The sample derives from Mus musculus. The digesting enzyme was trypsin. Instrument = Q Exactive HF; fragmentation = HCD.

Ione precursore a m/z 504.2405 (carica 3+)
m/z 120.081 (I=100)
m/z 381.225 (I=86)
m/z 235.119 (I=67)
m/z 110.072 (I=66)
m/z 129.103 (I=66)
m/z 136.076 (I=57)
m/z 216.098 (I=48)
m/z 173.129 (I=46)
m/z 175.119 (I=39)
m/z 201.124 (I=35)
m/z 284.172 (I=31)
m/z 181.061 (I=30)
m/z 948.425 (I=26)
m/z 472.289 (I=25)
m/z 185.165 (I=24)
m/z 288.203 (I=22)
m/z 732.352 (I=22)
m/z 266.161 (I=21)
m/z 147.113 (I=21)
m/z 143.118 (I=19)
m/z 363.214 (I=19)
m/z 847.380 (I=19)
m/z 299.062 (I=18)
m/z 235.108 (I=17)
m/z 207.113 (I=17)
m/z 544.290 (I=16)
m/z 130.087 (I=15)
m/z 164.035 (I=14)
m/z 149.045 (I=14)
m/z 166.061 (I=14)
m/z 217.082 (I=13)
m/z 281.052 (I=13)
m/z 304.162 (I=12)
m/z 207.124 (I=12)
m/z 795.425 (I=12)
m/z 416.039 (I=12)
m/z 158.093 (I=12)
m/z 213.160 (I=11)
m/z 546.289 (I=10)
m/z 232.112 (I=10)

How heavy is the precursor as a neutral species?
1509.700 Da, found by subtracting 1.00728 from the m/z and multiplying the difference by 3.

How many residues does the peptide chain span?
Its length is 13 residues.

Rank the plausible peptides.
{"SQFSLTN(+0.98)GMYPHK": "99%"}

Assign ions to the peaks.
y1 147.11
y2 284.17
y3 381.23
y4 544.29
y6 732.35
y7 847.38
y8 948.43
b2 216.10
y1-H2O 129.10
y1-NH3 130.09
y2-H2O 266.16
y3-H2O 363.21
int SL-CO 173.13
int SL 201.12
int FS-CO 207.11
int PH-CO 207.12
int TN(+0.98) 217.08
int FS 235.11
int PH 235.12
imm H 110.07
imm F 120.08
imm Y 136.08

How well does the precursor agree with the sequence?
Referenced to the computed m/z of 504.2380, the error is +4.9 ppm.

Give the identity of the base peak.
mz=120.081; ion=imm F; description=the immonium ion of phenylalanine